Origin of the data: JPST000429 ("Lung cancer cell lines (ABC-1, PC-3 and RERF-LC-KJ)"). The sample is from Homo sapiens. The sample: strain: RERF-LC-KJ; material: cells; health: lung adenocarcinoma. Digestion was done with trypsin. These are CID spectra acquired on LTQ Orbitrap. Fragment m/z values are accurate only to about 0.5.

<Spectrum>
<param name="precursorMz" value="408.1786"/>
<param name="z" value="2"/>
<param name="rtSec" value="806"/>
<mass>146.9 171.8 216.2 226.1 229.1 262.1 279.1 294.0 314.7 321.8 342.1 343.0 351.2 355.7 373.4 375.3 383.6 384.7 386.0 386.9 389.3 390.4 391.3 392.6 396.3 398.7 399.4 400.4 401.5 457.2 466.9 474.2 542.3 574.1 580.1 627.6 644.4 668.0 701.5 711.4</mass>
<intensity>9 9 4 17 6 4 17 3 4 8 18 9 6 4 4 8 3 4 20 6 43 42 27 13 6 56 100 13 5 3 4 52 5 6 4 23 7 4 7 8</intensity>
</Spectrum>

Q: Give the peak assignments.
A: y4+ (474.2), y6+ +GL (644.4), y7++ +G (351.2), b2+ +NG (171.8), b3+ +G (229.1), b4+ +L (342.1), y2-H2O+ (262.1), y4-NH3+ (457.2), precursor-H2O++ (399.4)

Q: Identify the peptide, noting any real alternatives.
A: NGGLGHM[Oxidation]N (99%)

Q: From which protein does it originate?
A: Thioredoxin-dependent peroxide reductase, mitochondrial (PRDX3, P30048), residues 150 to 157.

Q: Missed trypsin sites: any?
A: None.

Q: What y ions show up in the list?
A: y4, y6 and y7.

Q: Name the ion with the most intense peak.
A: The ion precursor-H2O++ accounts for m/z 399.4: the whole peptide after loss of water.